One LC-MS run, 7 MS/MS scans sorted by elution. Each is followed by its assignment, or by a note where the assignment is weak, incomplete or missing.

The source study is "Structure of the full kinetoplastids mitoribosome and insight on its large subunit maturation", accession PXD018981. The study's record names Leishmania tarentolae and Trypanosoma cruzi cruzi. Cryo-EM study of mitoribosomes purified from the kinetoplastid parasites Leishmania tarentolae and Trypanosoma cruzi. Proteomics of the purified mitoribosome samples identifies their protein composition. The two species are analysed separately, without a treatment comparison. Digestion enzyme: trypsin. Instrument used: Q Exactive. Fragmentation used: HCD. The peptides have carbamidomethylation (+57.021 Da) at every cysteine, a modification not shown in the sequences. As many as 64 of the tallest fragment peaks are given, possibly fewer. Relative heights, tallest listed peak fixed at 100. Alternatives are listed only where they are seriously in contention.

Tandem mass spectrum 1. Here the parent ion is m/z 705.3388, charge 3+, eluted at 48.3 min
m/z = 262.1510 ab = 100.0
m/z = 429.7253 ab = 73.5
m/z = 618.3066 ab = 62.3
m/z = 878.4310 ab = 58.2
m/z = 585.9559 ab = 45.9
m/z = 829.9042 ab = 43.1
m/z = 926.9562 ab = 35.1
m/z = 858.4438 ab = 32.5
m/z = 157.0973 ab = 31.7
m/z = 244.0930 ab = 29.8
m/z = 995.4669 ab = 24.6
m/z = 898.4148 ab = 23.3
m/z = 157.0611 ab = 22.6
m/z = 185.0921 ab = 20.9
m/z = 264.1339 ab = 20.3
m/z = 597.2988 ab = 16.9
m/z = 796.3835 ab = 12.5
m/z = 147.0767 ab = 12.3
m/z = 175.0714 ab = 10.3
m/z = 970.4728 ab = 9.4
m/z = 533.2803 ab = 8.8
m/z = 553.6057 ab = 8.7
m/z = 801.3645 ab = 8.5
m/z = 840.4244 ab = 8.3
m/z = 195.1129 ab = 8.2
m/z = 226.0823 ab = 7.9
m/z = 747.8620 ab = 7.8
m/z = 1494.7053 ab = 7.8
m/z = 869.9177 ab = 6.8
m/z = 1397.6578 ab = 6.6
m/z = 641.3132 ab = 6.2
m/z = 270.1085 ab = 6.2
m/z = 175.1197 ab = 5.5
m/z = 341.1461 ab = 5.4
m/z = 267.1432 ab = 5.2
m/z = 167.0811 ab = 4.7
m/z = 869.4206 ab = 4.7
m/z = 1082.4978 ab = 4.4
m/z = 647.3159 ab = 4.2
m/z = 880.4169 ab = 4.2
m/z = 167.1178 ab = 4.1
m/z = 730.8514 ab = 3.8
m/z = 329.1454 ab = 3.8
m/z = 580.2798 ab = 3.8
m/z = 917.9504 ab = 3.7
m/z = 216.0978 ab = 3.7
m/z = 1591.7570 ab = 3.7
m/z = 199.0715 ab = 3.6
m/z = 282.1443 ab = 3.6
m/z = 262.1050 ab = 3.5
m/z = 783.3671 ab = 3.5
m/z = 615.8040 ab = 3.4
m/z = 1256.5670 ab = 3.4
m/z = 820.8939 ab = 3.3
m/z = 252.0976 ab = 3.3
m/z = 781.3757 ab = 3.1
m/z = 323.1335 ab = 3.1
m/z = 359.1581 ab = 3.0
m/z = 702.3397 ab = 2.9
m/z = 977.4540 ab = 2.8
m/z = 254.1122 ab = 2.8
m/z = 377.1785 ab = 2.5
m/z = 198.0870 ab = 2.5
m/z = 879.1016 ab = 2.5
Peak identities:
| m/z | ion |
|---|---|
| 175.12 | y1 +R |
| 262.15 | y2 +S |
| 377.18 | y3 +D |
| 533.28 | y4 +R |
| 267.14 | y4^2 |
| 858.44 | y7 +PLD |
| 429.73 | y7^2 |
| 615.80 | y10^2 +EKD |
| 730.85 | y12^2 +TE |
| 781.38 | y13^2 +T |
| 829.90 | y14^2 +P |
| 878.43 | y15^2 +P |
| 926.96 | y16^2 +P |
| 618.31 | y16^3 |
| 970.47 | y17^2 +S |
| 647.32 | y17^3 |
| 175.07 | b2 +SS |
| 262.11 | b3 +S |
| 359.16 | b4 +P |
| 1256.57 | b12 |
| 869.42 | b16^2 |
| 820.89 | y14-H2O^2 |
| 869.92 | y15-NH3^2 |
| 917.95 | y16-H2O^2 |
| 157.06 | b2-H2O |
| 244.09 | b3-H2O |
| 341.15 | b4-H2O |
| 147.08 | a2 |
| 157.10 | int SP-CO |
| 167.08 | int SP-H2O |
| 167.12 | int PP-CO |
| 185.09 | int SP |
| 195.11 | int PP |
| 264.13 | int SPP-H2O |
| 282.14 | int SPP |
| 597.30 | int PLDRD |
Candidate peptides:
* SSSPPPTTEEKDPLDRDSR - firm, 99%
Backbone bonds with an ion: 12 of 18
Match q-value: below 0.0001

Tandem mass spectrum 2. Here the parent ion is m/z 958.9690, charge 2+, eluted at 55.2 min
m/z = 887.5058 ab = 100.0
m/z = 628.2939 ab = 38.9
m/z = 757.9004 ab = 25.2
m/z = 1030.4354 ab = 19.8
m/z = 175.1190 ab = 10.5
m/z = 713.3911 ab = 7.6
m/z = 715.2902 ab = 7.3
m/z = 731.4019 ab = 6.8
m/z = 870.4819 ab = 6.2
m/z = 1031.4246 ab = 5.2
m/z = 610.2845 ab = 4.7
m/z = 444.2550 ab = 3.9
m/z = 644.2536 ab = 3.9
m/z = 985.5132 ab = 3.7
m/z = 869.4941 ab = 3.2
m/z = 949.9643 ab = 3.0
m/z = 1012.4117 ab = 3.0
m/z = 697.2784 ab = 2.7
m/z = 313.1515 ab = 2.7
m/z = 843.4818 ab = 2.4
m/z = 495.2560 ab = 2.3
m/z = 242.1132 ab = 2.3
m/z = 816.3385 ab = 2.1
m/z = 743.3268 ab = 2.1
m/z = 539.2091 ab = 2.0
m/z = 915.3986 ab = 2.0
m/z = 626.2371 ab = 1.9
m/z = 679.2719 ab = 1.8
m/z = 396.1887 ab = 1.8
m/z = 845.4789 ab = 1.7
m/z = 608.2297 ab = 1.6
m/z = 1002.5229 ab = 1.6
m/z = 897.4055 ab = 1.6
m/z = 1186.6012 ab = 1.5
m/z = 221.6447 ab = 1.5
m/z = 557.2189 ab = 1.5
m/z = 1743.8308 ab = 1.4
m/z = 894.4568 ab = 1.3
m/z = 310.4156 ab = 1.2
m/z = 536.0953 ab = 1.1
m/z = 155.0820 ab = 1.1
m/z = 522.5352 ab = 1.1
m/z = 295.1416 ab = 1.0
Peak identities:
| m/z | ion |
|---|---|
| 175.12 | y1 +R |
| 887.51 | y8 |
| 757.90 | y15^2 |
| 894.46 | y18^2 +ASD |
| 557.22 | b6 |
| 644.25 | b7 +S |
| 715.29 | b8 +A |
| 816.34 | b9 +T |
| 915.40 | b10 +V |
| 1030.44 | b11 +D |
| 869.49 | y8-H2O |
| 870.48 | y8-NH3 |
| 985.51 | y9-NH3 |
| 539.21 | b6-H2O |
| 626.24 | b7-H2O |
| 697.28 | b8-H2O |
| 949.96 | p-H2O^2 |
| 155.08 | int PG |
| 242.11 | int PGS |
| 313.15 | int PGSA |
Candidate peptides:
* EASDPGSATVDPSTATVRR - firm, 99%
Backbone bonds with an ion: 9 of 18
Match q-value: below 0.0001

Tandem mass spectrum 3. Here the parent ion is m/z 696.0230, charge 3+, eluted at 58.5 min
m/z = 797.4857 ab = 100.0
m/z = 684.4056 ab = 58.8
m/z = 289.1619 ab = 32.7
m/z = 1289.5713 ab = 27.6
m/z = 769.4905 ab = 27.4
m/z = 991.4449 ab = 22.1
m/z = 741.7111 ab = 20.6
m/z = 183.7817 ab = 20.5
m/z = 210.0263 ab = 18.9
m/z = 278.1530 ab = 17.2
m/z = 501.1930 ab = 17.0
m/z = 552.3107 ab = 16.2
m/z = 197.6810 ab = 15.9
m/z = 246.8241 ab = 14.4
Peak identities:
| m/z | ion |
|---|---|
| 289.16 | y3 +GGR |
| 991.44 | y10 |
| 1289.57 | y13 +PSN |
| 684.41 | b6 |
| 797.49 | b7 +L |
| 769.49 | a7 |
| 501.19 | int PSNSD |
Candidate peptides:
* VRDTVLLPSNSDAGKEDGGR - tentative, 60%

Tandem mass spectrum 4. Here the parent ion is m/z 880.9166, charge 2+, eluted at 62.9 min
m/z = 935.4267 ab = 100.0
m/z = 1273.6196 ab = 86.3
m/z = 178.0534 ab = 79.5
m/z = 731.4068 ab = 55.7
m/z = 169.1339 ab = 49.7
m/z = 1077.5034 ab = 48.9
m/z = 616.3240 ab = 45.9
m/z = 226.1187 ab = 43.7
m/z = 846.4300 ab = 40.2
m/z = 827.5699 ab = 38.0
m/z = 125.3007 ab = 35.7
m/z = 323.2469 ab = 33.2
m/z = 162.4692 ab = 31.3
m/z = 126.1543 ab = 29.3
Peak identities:
| m/z | ion |
|---|---|
| 935.43 | y8 |
| 1077.50 | y10 +AA |
| 1273.62 | y12 +PV |
| 226.12 | int GPA |
Candidate peptides:
* FDGPAPVAAPQNM(ox)NSTK - tentative, 60%

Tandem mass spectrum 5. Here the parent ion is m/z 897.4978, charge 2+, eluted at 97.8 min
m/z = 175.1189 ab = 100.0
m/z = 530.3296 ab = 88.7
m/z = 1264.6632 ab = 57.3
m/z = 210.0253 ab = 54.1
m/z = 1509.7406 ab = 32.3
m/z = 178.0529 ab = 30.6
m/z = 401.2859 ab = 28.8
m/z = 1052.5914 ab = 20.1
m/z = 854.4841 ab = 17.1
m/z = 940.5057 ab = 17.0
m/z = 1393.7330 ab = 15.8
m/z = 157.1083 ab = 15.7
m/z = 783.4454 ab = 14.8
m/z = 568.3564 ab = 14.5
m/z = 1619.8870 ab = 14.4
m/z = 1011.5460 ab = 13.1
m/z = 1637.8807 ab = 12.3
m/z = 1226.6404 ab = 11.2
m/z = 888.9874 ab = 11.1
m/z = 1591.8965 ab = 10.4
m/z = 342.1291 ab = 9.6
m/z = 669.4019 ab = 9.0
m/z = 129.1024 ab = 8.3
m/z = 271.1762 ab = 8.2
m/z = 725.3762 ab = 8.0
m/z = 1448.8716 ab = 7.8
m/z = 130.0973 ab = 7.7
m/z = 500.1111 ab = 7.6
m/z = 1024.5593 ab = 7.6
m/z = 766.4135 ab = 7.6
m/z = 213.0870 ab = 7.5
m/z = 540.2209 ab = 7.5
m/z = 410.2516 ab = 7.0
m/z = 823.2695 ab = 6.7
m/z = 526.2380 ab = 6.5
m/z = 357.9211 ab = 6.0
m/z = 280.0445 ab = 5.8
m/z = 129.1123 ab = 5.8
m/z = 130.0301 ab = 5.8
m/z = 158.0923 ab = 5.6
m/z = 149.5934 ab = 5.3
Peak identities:
| m/z | ion |
|---|---|
| 175.12 | y1 +R |
| 401.29 | y3 +LL |
| 530.33 | y4 +E |
| 940.51 | y8 |
| 1011.55 | y9 +A |
| 1226.64 | y11 +TN |
| 1637.88 | y15 |
| 568.36 | b5 |
| 669.40 | b6 +T |
| 783.45 | b7 +N |
| 854.48 | b8 +A |
| 1052.59 | b10 +PT |
| 1264.66 | b12 +PD |
| 1619.89 | b15 +ELL |
| 157.11 | y1-H2O |
| 158.09 | y1-NH3 |
| 271.18 | y2-NH3 |
| 725.38 | y6-NH3 |
| 766.41 | b7-NH3 |
| 129.11 | a1 |
| 888.99 | p-NH3^2 |
| 213.09 | int PD |
| 342.13 | int PDE |
Candidate peptides:
* RAQVLTNAPTPDELLR - firm, 99%
Backbone bonds with an ion: 9 of 15
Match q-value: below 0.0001

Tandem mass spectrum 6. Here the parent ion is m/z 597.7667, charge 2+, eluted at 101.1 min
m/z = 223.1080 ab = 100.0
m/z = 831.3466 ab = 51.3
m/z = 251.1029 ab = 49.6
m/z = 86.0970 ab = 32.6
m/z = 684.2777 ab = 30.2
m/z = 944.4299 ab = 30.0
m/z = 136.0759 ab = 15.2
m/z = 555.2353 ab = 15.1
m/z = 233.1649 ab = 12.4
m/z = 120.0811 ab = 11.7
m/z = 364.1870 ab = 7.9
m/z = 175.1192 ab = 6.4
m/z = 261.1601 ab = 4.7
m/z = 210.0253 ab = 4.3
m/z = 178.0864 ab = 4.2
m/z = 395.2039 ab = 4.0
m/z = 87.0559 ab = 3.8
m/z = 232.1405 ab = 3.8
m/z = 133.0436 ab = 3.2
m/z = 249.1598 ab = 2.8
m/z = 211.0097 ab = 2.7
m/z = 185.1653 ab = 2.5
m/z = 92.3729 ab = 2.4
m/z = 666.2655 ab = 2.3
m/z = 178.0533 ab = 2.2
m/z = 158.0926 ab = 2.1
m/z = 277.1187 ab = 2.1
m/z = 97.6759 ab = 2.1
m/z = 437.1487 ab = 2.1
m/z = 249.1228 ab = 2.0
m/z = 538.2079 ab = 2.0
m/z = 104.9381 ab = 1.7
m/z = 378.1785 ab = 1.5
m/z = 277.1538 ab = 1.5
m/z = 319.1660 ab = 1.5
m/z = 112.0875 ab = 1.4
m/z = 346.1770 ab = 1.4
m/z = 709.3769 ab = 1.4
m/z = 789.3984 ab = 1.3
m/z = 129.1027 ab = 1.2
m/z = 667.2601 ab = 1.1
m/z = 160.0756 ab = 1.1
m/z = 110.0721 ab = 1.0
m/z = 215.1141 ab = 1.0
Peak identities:
| m/z | ion |
|---|---|
| 175.12 | y1 +R |
| 232.14 | y2 +G |
| 395.20 | y3 +Y |
| 555.24 | y4 +C |
| 684.28 | y5 +E |
| 831.35 | y6 +F |
| 944.43 | y7 +L |
| 251.10 | b2 +SY |
| 364.19 | b3 +L |
| 158.09 | y1-NH3 |
| 215.11 | y2-NH3 |
| 378.18 | y3-NH3 |
| 538.21 | y4-NH3 |
| 666.27 | y5-H2O |
| 346.18 | b3-H2O |
| 223.11 | a2 |
| 233.16 | int LF-CO |
| 249.12 | int FE-CO |
| 249.16 | int YL-CO |
| 261.16 | int LF |
| 277.12 | int FE |
| 277.15 | int YL |
| 437.15 | int FEC |
| 86.10 | imm. L/I |
| 112.09 | imm. R-NH3 |
| 120.08 | imm. F |
| 133.04 | imm. C(cam) |
| 136.08 | imm. Y |
Candidate peptides:
* SYLFECYGR - firm, 99%
Backbone bonds with an ion: 7 of 8
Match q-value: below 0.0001

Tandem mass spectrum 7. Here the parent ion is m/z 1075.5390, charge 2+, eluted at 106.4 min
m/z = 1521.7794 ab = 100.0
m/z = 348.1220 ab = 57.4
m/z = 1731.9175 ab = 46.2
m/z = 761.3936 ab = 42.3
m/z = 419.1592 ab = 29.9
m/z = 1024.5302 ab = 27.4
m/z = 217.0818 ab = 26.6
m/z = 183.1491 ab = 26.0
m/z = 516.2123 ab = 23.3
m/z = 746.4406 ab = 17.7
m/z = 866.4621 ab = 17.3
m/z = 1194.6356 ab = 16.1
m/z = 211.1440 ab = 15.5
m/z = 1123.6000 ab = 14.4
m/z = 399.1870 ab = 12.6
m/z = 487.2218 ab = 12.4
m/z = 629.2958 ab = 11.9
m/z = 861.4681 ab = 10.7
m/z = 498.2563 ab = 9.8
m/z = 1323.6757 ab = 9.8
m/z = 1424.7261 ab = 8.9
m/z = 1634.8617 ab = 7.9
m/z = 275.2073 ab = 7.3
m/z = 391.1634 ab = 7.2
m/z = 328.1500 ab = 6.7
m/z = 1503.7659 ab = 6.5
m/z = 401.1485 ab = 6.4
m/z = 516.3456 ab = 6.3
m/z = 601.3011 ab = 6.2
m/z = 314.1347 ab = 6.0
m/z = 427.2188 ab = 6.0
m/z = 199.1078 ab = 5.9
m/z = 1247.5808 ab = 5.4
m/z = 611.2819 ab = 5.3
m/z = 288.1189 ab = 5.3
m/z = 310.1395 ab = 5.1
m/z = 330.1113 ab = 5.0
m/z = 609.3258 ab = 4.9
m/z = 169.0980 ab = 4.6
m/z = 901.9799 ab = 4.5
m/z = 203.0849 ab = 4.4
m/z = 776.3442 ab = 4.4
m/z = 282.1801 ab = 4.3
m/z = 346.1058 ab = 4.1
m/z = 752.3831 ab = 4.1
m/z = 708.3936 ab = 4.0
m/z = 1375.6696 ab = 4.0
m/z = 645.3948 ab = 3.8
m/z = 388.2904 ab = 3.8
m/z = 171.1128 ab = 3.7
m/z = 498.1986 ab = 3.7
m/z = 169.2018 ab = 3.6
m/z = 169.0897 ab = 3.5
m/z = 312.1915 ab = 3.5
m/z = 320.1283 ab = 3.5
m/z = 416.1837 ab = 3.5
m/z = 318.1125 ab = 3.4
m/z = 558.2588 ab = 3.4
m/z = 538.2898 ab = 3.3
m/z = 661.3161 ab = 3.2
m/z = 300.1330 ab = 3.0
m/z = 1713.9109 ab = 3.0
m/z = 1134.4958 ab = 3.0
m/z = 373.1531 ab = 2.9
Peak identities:
| m/z | ion |
|---|---|
| 275.21 | y2 +KK |
| 388.29 | y3 +L |
| 516.35 | y4 +Q |
| 645.39 | y5 +E |
| 746.44 | y6 +T |
| 861.47 | y7 +D |
| 1024.53 | y8 +Y |
| 1123.60 | y9 +V |
| 1194.64 | y10 +A |
| 1323.68 | y11 +E |
| 1424.73 | y12 +T |
| 1521.78 | y13 +P |
| 761.39 | y13^2 |
| 1634.86 | y14 +L |
| 1731.92 | y15 +P |
| 866.46 | y15^2 |
| 901.98 | y16^2 +A |
| 217.08 | b2 +TD |
| 348.12 | b3 +M |
| 419.16 | b4 +A |
| 516.21 | b5 +P |
| 629.30 | b6 +L |
| 1503.77 | y13-H2O |
| 752.38 | y13-H2O^2 |
| 1713.91 | y15-H2O |
| 330.11 | b3-H2O |
| 401.15 | b4-H2O |
| 498.20 | b5-H2O |
| 611.28 | b6-H2O |
| 320.13 | a3 |
| 391.16 | a4 |
| 601.30 | a6 |
| 169.10 | int AP |
| 171.11 | int AV |
| 183.15 | int PL-CO |
| 199.11 | int PT |
| 203.08 | int MA |
| 211.14 | int PL |
| 282.18 | int APL |
| 310.14 | int PTE-H2O |
| 312.19 | int LPT |
| 318.11 | int DMA |
| 328.15 | int PTE |
| 399.19 | int PTEA |
| 498.26 | int PTEAV |
| 538.29 | int PLPTE |
| 609.33 | int PLPTEA |
| 661.32 | int PTEAVY |
Candidate peptides:
* TDMAPLPTEAVYDTEQLKK - firm, 99%
Backbone bonds with an ion: 16 of 18
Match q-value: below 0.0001